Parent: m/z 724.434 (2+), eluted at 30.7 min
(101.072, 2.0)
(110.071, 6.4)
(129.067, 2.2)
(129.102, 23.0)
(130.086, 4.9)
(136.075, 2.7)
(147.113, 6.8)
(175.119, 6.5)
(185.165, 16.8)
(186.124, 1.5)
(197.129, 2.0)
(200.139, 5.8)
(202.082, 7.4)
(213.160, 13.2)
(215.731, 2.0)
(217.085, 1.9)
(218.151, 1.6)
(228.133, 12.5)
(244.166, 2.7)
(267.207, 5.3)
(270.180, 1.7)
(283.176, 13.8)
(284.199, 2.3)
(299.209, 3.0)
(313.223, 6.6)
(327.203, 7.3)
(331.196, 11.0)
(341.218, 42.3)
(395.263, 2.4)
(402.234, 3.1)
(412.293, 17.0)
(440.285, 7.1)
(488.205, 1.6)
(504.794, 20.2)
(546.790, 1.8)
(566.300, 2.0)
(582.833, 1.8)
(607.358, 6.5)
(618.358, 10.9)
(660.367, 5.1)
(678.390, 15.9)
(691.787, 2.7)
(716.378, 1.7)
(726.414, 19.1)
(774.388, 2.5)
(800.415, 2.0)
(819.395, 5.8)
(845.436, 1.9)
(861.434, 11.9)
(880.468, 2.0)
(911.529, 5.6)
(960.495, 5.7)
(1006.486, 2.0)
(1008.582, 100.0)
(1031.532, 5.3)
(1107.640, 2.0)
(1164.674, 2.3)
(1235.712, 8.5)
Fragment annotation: 147.113 [y1 +K]; 331.196 [y3 +PS]; 402.234 [y4 +A]; 726.414 [y7 +PVQ]; 911.529 [y9 +GK]; 1008.582 [y10 +P]; 504.794 [y10²⁺]; 1107.640 [y11 +V]; 1164.674 [y12 +G]; 582.833 [y12²⁺]; 1235.712 [y13 +A]; 618.358 [y13²⁺]; 213.160 [b2 +LV]; 284.199 [b3 +A]; 341.218 [b4 +G]; 440.285 [b5 +V]; 129.102 [y1-H2O]; 130.086 [y1-NH3]; 185.165 [a2]; 313.223 [a4]; 412.293 [a5]; 129.067 [internal-AG]; 186.124 [internal-GK]; 197.129 [internal-VP]; 200.139 [internal-VQ-CO]; 228.133 [internal-VQ]; 283.176 [internal-PGK]; 327.203 [internal-VAGV]; 607.358 [internal-PGKPVQ]; 101.072 [Q immonium]
Likeliest peptide: LVAGVPGKPVQAPSK
Probability correct: 99%
Elemental formula: C66H114N18O18
Monoisotopic mass: 1446.8558 Da
Share of listed intensity explained: 77%
Backbone bonds with an ion: 9 of 14
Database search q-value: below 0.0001
Source protein: Peptidase S1 domain-containing protein (100120125, A0A7M6US69)
Residues the ladder does not order: L1-V2, G7-K8, P9-Q11, P13-S14

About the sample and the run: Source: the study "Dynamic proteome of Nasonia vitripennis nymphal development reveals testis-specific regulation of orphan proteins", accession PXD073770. Sample species: Nasonia vitripennis. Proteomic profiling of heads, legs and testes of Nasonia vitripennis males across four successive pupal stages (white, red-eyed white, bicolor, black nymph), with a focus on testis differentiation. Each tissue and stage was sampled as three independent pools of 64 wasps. Protease: trypsin. Instrument: Q Exactive HF.